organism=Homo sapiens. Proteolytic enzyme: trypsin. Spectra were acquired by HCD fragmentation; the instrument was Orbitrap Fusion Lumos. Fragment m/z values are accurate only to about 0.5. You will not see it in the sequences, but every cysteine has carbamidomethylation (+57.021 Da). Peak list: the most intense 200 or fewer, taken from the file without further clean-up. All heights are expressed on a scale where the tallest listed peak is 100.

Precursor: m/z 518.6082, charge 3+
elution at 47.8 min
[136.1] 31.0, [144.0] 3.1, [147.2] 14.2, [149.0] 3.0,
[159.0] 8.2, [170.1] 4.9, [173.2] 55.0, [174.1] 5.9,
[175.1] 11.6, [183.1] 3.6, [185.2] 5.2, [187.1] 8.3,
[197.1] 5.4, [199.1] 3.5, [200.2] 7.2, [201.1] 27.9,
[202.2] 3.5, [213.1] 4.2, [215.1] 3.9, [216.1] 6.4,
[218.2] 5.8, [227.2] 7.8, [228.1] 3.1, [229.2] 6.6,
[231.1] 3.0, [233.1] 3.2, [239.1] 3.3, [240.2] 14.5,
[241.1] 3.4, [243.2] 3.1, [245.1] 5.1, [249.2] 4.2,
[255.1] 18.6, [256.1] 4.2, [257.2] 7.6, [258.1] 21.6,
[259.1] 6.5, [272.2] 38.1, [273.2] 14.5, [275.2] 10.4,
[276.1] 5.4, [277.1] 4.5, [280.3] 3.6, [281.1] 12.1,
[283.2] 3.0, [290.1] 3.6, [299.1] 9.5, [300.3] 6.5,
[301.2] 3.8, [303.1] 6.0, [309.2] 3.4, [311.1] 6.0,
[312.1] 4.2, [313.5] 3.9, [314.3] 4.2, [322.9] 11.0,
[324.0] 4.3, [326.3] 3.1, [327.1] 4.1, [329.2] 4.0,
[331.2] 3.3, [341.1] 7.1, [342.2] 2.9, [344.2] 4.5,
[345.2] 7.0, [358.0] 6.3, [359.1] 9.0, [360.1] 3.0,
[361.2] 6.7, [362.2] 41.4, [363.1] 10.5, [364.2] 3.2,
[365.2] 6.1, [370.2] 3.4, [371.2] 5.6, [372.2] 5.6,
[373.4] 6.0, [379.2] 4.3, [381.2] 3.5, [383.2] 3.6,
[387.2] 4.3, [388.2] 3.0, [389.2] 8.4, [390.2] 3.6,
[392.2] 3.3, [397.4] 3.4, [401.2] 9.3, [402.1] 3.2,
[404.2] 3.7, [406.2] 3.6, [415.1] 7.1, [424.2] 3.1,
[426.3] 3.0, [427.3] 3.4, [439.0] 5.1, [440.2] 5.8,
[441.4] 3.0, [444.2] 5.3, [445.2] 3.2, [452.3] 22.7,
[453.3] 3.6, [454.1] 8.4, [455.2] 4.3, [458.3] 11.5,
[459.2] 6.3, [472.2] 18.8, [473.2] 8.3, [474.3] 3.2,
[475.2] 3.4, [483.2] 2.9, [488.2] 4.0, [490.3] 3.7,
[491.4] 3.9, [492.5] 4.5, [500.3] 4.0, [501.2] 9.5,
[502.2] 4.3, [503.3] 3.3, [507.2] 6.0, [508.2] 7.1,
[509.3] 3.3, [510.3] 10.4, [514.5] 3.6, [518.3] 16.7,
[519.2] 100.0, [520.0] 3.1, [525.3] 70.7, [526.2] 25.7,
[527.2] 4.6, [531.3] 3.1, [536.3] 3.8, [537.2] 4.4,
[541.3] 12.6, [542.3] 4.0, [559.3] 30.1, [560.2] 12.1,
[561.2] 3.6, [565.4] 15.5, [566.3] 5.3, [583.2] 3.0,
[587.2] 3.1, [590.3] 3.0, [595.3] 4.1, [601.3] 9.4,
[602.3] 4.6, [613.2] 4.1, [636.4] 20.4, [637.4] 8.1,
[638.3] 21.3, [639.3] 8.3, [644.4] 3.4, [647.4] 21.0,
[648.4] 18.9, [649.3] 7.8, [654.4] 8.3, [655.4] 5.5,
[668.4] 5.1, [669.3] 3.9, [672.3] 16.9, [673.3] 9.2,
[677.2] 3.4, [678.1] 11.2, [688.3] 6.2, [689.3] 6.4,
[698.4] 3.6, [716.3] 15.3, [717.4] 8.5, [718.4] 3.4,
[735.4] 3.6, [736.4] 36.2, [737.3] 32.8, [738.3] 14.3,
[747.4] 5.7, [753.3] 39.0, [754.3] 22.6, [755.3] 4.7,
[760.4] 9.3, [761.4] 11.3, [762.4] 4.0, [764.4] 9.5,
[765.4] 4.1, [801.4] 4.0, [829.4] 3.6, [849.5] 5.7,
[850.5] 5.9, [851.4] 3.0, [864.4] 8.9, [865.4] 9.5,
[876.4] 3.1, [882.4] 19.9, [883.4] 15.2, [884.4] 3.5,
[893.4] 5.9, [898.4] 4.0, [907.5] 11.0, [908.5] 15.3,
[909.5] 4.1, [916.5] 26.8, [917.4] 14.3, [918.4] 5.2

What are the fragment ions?
147.2: y1 +K; 275.2: y2 +Q; 362.2: y3 +S; 525.3: y4 +Y; 638.3: y5 +L; 753.3: y6 +D; 882.4: y7 +E; 201.1: b2 +SI; 329.2: b3 +K; 458.3: b4 +E; 559.3: b5 +T; 672.3: b6 +L; 801.4: b7 +E; 401.2: b7++; 916.5: b8 +D; 258.1: y2-NH3; 345.2: y3-NH3; 507.2: y4-H2O; 508.2: y4-NH3; 311.1: b3-H2O; 440.2: b4-H2O; 541.3: b5-H2O; 173.2: a2; 136.1: immonium Y; 363.1: y3 iso1; 509.3: y4-NH3 iso1; 526.2: y4 iso1; 560.2: b5 iso1; 639.3: y5 iso1; 673.3: b6 iso1; 754.3: y6 iso1; 917.4: b8 iso1

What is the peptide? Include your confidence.
SIKETLEDLYSQK [confident, 99%]

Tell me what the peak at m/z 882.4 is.
The annotation at m/z 882.4 is y7, which stands for the last 7 residues (EDLYSQK), charge 1+.

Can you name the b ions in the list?
b2, b3, b4, b5, b6, b7 and b8.

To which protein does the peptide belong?
Xin actin-binding repeat-containing protein 2 (XIRP2, A4UGR9), residues 1376 to 1388.

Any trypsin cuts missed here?
It contains 1, located after K3.